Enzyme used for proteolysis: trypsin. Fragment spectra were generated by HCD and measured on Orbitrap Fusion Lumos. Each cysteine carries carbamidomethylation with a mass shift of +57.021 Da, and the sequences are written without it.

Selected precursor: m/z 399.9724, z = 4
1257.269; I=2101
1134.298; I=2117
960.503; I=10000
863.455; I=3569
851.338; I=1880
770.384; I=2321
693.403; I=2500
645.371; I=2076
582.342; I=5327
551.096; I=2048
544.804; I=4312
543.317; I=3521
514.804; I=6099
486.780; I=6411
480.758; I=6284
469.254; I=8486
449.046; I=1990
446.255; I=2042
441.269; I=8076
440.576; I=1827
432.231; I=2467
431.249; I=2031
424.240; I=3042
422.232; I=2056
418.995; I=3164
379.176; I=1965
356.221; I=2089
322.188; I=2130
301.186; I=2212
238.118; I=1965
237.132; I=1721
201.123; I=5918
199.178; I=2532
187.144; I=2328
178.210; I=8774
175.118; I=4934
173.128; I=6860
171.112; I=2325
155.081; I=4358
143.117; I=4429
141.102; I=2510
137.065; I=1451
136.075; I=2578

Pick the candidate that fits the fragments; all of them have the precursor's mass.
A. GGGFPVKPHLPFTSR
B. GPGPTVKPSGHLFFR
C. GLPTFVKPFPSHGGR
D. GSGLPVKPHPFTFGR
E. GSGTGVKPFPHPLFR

Chosen: B (GPGPTVKPSGHLFFR).

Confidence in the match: confident
Assignments:
y1 175.118
y2 322.188
y3 469.254
y4 582.342
y7 863.455
y7++ 432.231
y8 960.503
y8++ 480.758
y9++ 544.804
b2 155.081